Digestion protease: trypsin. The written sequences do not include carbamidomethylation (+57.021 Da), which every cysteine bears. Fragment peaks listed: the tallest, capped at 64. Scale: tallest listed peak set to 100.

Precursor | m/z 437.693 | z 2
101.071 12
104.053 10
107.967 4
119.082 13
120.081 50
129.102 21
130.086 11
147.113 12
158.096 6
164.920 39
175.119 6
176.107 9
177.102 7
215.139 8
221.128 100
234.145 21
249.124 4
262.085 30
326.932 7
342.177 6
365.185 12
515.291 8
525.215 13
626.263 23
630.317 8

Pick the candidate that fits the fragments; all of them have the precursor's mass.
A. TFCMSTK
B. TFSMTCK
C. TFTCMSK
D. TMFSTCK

Best fit: C

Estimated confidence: 99%
Labelled peaks: y_1 at 147.11; y_2 at 234.15; y_3 at 365.19; y_4 at 525.22; y_5 at 626.26; b_2 at 249.12; y_1-18 at 129.10; y_1-17 at 130.09; a_2 at 221.13; internal TC at 262.09; M immonium at 104.05; F immonium at 120.08